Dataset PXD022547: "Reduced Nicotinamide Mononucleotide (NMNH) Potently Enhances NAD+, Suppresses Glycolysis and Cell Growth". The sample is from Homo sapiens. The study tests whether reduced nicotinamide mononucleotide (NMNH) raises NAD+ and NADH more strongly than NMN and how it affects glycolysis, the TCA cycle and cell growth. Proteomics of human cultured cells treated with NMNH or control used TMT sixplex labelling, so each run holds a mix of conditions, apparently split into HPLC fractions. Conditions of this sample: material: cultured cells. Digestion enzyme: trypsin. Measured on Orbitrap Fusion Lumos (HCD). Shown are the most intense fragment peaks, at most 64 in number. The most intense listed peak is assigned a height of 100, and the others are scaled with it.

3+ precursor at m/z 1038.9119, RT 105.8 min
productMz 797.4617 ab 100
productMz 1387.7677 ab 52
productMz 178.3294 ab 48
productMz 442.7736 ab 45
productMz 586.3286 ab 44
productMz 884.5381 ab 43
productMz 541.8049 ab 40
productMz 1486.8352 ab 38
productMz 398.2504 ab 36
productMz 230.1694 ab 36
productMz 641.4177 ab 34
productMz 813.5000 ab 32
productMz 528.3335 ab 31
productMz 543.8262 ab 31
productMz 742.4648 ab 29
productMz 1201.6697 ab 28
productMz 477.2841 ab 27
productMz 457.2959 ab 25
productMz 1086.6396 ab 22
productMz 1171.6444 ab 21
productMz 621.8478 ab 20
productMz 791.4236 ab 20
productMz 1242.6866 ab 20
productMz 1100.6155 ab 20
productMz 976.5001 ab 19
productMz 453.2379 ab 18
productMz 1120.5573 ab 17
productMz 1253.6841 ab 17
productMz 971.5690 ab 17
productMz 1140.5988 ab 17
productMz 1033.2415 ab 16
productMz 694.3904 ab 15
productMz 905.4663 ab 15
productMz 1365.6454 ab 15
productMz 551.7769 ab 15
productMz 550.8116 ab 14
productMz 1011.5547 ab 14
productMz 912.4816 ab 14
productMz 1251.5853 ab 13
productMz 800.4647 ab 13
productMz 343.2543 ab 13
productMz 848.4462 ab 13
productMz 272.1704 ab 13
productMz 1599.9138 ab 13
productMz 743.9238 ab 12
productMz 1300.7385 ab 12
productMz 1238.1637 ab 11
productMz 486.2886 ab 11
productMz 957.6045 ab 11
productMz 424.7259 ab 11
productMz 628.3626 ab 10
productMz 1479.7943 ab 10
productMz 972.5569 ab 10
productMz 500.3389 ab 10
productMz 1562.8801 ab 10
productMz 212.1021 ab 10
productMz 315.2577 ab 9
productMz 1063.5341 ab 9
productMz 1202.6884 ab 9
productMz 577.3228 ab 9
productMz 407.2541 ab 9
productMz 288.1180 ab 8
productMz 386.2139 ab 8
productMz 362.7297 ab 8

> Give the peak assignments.
212.1021	int(NP)
230.1694	intact tag
272.1704	y2
288.1180	int(ASE)
315.2577	a1
343.2543	b1
386.2139	y3
457.2959	b2
500.3389	a3
528.3335	b3
543.8262	y7++
641.4177	b4
694.3904	y10++
742.4648	b5
743.9238	y11++
800.4647	y12++
813.5000	b6
884.5381	b7
957.6045	y6
971.5690	b8
1033.2415	parent-NH3+++
1086.6396	y7
1100.6155	b9
1171.6444	b10
1201.6697	y8
1242.6866	b11
1300.7385	y9
1387.7677	y10
1486.8352	y11
1599.9138	y12

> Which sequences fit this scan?
(tmt)-INALTAASEAAC(cam)LIVSVDETIK(tmt)NPR
Reliability: confident
Next best: none found

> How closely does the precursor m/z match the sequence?
Referenced to the computed m/z of 1038.9126, the error is -0.7 ppm.

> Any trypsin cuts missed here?
1; cleavage was missed after K22.

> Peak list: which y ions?
y2, y3, y6, y7, y8, y9, y10, y11 and y12.

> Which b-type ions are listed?
b1, b2, b3, b4, b5, b6, b7, b8, b9, b10 and b11.